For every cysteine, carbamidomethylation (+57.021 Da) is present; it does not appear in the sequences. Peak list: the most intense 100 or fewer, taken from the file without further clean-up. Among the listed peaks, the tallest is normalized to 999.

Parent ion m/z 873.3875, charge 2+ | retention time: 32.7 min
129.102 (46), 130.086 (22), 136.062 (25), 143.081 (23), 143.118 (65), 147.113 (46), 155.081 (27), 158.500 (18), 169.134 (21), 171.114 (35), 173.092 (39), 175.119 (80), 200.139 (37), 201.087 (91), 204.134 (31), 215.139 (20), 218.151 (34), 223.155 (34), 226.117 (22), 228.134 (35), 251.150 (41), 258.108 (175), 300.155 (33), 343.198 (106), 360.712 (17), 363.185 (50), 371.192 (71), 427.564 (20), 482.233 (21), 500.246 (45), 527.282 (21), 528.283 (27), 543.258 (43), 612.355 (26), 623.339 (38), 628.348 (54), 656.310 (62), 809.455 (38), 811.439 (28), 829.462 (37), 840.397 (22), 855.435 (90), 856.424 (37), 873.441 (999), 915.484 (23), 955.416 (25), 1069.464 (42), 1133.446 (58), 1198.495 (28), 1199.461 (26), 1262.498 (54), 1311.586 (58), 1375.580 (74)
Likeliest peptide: AEGILENDQM[Oxidation]EHSEK
Match probability: 99%
Runners-up: none
Mods: oxidation on M10
Calculated monoisotopic mass: 1744.7574 Da
Matched intensity: 32%
Backbone bonds with an ion: 8 of 14
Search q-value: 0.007
Protein match: Putative rRNA methyltransferase (CELE_H06I04.3, Q9N5N9)
Residues: 728-742
Interpreted peaks: [(258.108, "b3"), (343.198, "a4"), (201.087, "b2"), (1375.580, "y11"), (371.192, "b4"), (1311.586, "y11-64"), (1133.446, "y9"), (1262.498, "y10"), (363.185, "y3"), (129.102, "y1-18"), (147.113, "y1"), (500.246, "y4"), (173.092, "a2"), (300.155, "internal-EGI"), (1198.495, "y10-64"), (955.416, "y8-64"), (130.086, "y1-17"), (482.233, "y4-18")]

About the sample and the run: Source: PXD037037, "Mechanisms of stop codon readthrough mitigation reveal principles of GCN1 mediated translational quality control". Species listed for the study: Caenorhabditis elegans and Homo sapiens. Digestion: trypsin. Data were collected with HCD fragmentation on Q Exactive HF.